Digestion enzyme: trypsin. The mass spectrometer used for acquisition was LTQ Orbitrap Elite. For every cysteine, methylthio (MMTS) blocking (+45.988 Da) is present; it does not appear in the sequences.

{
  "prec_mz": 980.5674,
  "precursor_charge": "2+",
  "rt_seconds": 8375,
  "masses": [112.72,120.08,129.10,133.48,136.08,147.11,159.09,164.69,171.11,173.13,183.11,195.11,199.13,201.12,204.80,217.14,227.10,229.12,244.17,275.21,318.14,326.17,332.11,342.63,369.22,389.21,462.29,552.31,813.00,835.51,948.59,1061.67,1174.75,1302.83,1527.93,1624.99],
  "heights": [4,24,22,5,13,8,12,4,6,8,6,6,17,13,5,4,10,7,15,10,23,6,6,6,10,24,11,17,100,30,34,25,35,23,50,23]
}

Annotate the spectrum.
147.11  y1 +K
275.21  y2 +K
552.31  y4 +YN
835.51  y7 +GII
948.59  y8 +L
1061.67  y9 +I
1174.75  y10 +L
1302.83  y11 +Q
1527.93  y13 +PQ
1624.99  y14 +P
813.00  y14++
129.10  y1-H2O
318.14  b3-H2O
171.11  internal LG
195.11  internal PP
120.08  immonium F
136.08  immonium Y

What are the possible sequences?
FSTPPQQLILGIIYNKK
ID confidence: 99%

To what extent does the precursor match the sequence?
The m/z should be 980.5669 in theory, so the error is +0.5 ppm.

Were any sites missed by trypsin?
Yes; the enzyme missed 1, after K16.

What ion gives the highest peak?
The identity of the m/z 813.00 peak is y14++: the last 14 residues (PPQQLILGIIYNKK), charge 2+.